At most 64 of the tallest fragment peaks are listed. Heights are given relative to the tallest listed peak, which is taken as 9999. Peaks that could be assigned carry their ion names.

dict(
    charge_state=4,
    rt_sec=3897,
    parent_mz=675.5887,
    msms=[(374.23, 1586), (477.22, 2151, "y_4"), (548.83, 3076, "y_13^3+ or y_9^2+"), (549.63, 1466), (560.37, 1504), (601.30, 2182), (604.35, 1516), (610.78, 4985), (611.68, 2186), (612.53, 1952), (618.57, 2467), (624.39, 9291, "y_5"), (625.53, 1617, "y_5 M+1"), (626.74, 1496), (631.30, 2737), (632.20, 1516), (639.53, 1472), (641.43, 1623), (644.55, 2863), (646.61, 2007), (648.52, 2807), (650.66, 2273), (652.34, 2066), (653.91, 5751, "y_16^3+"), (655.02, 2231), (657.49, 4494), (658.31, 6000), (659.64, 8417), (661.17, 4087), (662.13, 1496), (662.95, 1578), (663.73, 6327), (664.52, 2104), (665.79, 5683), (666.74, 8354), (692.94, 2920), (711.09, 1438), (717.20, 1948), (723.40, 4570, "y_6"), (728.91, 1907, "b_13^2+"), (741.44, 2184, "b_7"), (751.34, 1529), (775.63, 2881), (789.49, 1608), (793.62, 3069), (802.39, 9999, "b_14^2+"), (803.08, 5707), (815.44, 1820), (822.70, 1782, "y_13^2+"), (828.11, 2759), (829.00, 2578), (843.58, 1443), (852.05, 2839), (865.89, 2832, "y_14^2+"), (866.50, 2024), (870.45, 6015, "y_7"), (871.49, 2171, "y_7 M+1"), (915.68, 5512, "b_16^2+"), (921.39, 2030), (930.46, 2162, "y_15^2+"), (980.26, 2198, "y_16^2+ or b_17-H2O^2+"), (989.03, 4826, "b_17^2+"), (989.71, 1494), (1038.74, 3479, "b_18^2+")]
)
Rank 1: VTANLIEVESDREM[+15.9949]PEFVFTQTK - near certain
Modified residues: oxidation on M14
Theoretical neutral mass: 2698.3160 Da
Mass error: +3.6 ppm
Observed mass: 2698.326 Da

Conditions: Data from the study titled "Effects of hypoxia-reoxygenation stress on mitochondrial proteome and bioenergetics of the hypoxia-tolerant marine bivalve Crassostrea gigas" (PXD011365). The material is from Magallana gigas. The protein sample was treated with trypsin for digestion. The experiment used CID for fragmentation. Fragment masses are of low resolution, good to about 0.5 m/z.